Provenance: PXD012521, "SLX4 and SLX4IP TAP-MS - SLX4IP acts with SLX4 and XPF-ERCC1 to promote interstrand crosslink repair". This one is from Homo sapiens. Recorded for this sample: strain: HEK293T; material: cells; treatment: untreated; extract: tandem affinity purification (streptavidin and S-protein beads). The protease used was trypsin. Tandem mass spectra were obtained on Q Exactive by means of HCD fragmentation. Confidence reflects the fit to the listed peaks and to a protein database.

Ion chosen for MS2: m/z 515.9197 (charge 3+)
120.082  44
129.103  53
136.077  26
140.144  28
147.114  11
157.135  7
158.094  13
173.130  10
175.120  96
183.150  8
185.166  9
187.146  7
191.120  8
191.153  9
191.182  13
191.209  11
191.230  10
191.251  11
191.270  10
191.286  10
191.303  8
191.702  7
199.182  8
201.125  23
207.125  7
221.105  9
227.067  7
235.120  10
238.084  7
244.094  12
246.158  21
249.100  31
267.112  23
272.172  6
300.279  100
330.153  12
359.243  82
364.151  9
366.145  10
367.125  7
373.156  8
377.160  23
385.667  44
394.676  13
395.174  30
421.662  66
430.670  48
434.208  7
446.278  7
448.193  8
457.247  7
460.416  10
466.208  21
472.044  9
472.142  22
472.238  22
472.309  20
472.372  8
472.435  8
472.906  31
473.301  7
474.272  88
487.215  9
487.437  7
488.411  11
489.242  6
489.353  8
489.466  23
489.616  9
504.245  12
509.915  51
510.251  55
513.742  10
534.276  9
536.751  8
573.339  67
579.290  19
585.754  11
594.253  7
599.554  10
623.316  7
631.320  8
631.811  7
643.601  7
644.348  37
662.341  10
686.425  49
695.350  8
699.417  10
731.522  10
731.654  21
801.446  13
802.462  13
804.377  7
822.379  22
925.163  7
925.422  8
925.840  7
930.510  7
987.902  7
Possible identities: unassigned
Observed mass: 1544.737 Da